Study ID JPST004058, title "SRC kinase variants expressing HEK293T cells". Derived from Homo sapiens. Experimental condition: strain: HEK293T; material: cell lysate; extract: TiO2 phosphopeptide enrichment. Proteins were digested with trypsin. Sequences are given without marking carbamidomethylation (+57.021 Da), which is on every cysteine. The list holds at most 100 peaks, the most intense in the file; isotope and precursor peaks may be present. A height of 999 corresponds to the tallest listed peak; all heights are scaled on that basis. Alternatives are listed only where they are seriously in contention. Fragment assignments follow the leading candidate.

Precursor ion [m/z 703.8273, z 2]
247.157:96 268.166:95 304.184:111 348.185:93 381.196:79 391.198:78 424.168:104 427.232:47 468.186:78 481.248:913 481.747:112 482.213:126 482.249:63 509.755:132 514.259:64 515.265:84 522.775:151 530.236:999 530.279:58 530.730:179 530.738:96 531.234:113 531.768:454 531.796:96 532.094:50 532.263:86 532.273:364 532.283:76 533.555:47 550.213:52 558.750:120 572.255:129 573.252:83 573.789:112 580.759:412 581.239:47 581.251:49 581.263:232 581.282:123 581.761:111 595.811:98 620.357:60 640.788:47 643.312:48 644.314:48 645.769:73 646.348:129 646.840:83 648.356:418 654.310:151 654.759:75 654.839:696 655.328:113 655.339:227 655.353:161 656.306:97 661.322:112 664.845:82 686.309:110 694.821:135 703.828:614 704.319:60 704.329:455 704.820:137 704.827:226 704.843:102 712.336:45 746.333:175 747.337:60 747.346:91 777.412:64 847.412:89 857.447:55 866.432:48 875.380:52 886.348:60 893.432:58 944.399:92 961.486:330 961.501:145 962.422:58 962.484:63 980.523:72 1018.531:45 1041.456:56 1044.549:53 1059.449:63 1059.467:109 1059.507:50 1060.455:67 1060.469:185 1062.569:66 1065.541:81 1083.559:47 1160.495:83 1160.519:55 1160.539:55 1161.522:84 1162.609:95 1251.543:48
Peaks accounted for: y4 550.213, y6 746.333, y7 875.380, y8 962.422, y9 1059.467, y9^2 530.236, y10 1160.519, y10^2 580.759, b5 532.283, b6 661.322, b8 857.447, b10 1065.541, y3-H3PO4 381.196, y6-H3PO4 648.356, y7-H3PO4 777.412, y8-H2O 944.399, y9-H3PO4 961.486, y9-H2O 1041.456, y9-H3PO4^2 481.248, y10-H3PO4^2 531.768, y10-NH3^2 572.255, b4-H2O 427.232, b5-H2O 514.259, b6-H2O 643.312, precursor-H3PO4^2 654.839, precursor-H2O^2 694.821, precursor^2 703.828, int PVA 268.166, y9-H3PO4^2 isotope 481.747, y9-H3PO4^2 2nd isotope 482.249, y9^2 isotope 530.738, y10^2 isotope 581.263, y10^2 2nd isotope 581.761, precursor-H3PO4^2 isotope 655.339, precursor^2 isotope 704.329, precursor^2 2nd isotope 704.827, y6 isotope 747.337, y9-H3PO4 isotope 962.484
Matches:
1. FVTPSEPVAHS(ph)R (confidence 99%)
Modifications: phosphorylation on S11 | Elemental formula: C59H92N17O21P | Calculated monoisotopic mass: 1405.6391 Da | Cleavages seen: 7 of 11 | Source protein: Insulin receptor substrate 4 (IRS4, O14654)